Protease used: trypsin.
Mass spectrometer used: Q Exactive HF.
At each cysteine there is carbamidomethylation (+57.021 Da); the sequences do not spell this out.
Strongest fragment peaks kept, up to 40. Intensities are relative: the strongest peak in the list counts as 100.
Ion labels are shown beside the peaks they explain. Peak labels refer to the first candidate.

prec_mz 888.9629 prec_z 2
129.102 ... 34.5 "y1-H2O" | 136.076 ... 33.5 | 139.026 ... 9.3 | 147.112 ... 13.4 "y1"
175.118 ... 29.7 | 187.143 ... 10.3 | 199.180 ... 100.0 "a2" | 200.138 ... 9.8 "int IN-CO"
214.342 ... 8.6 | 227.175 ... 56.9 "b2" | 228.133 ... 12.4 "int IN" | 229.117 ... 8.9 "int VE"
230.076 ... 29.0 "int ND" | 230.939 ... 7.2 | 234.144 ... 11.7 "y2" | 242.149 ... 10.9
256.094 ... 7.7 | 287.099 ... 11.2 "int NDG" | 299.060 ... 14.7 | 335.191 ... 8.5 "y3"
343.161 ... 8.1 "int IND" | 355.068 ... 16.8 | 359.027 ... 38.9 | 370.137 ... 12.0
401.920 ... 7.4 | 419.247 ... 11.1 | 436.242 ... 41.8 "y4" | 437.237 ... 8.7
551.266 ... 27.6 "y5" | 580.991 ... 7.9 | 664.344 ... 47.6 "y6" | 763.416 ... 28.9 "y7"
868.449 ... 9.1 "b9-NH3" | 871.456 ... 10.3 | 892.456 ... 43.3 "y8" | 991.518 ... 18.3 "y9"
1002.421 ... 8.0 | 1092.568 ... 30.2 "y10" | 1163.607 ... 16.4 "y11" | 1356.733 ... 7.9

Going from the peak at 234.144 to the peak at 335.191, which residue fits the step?
The residue mass of threonine (T) is 101.048, which matches the gap of 101.047.

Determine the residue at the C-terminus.
Lysine, written K.

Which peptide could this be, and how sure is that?
LINDGTATVEVLDTTSK
ID confidence: 99%

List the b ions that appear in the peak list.
b2.

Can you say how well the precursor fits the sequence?
The theoretical m/z is 888.9649, which gives an error of -2.3 ppm.